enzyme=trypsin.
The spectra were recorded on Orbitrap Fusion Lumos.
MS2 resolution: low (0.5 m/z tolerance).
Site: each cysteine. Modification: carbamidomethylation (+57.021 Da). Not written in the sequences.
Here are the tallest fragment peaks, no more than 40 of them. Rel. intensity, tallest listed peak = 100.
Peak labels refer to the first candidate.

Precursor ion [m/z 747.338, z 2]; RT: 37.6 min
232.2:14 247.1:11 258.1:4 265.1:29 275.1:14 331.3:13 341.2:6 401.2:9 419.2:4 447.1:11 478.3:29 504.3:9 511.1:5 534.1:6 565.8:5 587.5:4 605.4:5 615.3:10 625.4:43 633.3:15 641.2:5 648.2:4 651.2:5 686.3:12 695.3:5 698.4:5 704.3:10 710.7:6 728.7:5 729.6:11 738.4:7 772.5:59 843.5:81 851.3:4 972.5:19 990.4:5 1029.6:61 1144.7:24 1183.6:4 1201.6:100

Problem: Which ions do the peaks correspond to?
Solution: {"y2": 232.2, "a2": 265.1, "b2-H2O": 275.1, "y3": 331.3, "b4-H2O": 447.1, "y4": 478.3, "b5-H2O": 504.3, "y5": 625.4, "b6-H2O": 633.3, "b6": 651.2, "b7-H2O": 704.3, "p-H2O 2+": 738.4, "y6": 772.5, "y7": 843.5, "b8-H2O": 851.3, "y8": 972.5, "y9": 1029.6, "y10": 1144.7, "y11-H2O": 1183.6, "y11": 1201.6}

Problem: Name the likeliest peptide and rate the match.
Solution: EYGDGEAFFFVGR
Confidence in the match: very strong, 99%